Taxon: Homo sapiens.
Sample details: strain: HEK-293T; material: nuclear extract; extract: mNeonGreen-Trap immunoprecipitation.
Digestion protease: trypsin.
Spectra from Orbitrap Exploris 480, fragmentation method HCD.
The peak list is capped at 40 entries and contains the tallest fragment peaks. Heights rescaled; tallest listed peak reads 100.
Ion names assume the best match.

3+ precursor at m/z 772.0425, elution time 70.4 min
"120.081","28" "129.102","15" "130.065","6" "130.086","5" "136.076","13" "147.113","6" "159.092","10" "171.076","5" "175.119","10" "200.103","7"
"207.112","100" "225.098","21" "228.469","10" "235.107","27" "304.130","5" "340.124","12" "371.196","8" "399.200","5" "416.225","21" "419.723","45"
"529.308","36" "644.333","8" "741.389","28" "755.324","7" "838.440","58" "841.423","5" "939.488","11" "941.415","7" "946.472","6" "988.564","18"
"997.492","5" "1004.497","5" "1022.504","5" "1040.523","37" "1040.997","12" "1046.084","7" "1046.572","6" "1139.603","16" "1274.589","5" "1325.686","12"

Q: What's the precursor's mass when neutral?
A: Taking the proton mass 1.00728 off the m/z and then multiplying by 3 gives 2313.106 Da.

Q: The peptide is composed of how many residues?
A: 22 residues in total.

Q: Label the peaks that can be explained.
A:
- 120.081: imm. F
- 159.092: imm. W
- 175.119: y1
- 200.103: y4-NH3^2
- 207.112: a2
- 235.107: b2
- 304.130: b3-H2O
- 371.196: y7^2
- 399.200: y4-NH3
- 416.225: y4
- 419.723: y8^2
- 529.308: y5
- 644.333: y6
- 741.389: y7
- 838.440: y8
- 939.488: y9
- 946.472: y18^2
- 1139.603: y11
- 1274.589: b12
- 1325.686: y12

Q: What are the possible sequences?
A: SFSTGSDLGHWVTTPPDIPGSR
Certainty: 99%
Close rivals: none

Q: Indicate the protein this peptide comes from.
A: Mitochondrial outer membrane protein SLC25A46 (SLC25A46, Q96AG3), residues 32 to 53.

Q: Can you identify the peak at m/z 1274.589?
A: At m/z 1274.589: b12, corresponding to the first 12 residues (SFSTGSDLGHWV), charge 1+.

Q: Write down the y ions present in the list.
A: y1, y4, y5, y6, y7, y8, y9, y11, y12 and y18.

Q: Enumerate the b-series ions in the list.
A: b2 and b12.